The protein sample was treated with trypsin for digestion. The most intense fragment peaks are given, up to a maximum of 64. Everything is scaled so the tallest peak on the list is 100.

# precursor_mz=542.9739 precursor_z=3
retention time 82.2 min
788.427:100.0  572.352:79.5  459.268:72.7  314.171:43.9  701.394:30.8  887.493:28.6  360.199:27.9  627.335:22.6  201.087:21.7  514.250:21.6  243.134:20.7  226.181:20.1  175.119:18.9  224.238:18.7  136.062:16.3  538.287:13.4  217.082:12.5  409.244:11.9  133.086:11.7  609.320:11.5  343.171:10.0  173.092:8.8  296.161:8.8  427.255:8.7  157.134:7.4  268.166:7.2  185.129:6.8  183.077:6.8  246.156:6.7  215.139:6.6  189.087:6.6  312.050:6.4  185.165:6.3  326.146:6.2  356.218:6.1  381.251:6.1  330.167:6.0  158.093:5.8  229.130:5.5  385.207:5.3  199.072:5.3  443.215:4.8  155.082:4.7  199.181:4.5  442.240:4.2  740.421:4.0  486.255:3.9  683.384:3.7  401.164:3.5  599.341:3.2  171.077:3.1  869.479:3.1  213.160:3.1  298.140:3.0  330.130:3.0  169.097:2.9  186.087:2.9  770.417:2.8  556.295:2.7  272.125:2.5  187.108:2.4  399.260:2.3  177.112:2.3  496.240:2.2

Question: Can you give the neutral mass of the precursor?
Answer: A neutral mass of 1625.900 Da follows from (m/z − 1.00728) × 3.

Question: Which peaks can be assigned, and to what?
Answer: 157.134: int(AI-CO), 158.093: y1-NH3, 169.097: int(VS-H2O), 173.092: a2, 175.119: y1, 183.077: b2-H2O, 185.129: int(AI), 185.165: int(IV-CO), 186.087: int(NA), 187.108: int(VS), 189.087: int(SE-CO), 199.072: int(SE-H2O), 201.087: b2, 213.160: int(IV), 215.139: int(IE-CO), 217.082: int(SE), 229.130: y2-NH3, 243.134: int(IE), 246.156: y2, 296.161: b3-H2O, 314.171: b3, 330.167: int(SEI), 343.171: y3-NH3, 356.218: int(IIE), 360.199: y3, 399.260: a4, 409.244: b4-H2O, 427.255: b4, 442.240: y4-NH3, 459.268: y4, 538.287: b5-H2O, 556.295: b5, 572.352: y5, 599.341: a6, 609.320: b6-H2O, 627.335: b6, 683.384: y6-H2O, 701.394: y6, 740.421: b7, 770.417: y7-H2O, 788.427: y7, 869.479: y8-H2O, 887.493: y8

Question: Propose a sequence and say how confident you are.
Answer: EAIIEAIVSEIVNAR
P(correct): 99%
Next best: none found

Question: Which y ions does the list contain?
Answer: y1, y2, y3, y4, y5, y6, y7 and y8.

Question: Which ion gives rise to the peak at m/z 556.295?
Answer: Peak at m/z 556.295, assigned b5: the first 5 residues (EAIIE), charge 1+.

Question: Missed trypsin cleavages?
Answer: The peptide contains none.